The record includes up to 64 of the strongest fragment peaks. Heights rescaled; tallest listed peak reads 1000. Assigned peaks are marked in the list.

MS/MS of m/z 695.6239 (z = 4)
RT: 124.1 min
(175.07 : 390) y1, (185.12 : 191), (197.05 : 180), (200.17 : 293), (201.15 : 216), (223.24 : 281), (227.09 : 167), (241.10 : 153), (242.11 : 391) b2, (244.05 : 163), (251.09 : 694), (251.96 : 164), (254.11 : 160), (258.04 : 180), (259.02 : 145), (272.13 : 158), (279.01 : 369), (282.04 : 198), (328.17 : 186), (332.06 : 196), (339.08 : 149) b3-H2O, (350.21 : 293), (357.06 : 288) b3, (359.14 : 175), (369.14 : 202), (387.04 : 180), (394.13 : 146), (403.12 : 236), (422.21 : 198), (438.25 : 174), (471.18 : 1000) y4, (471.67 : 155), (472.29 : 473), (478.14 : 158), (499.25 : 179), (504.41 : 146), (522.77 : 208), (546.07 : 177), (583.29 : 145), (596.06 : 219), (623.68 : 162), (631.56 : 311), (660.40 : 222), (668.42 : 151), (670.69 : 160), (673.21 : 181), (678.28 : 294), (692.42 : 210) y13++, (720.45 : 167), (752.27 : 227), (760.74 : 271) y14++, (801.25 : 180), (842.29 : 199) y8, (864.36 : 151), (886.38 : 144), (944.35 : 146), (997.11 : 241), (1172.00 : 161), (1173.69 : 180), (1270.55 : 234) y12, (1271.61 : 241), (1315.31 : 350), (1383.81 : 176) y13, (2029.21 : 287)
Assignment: LQDYAAQGAEVLHLVDLTGAKDPAKR
Confidence: very likely
Elemental formula: C122H199N35O39; Error: +0.0 ppm; Share of listed intensity explained: 22%; Bond coverage: 8 of 25; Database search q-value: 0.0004

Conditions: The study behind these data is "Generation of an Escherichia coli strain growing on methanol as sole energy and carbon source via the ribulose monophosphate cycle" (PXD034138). Material from Escherichia coli was analysed. Sample details: material: cells. The digesting enzyme was trypsin. Acquired on Orbitrap Fusion Lumos. Fragment tolerance: 0.5 m/z.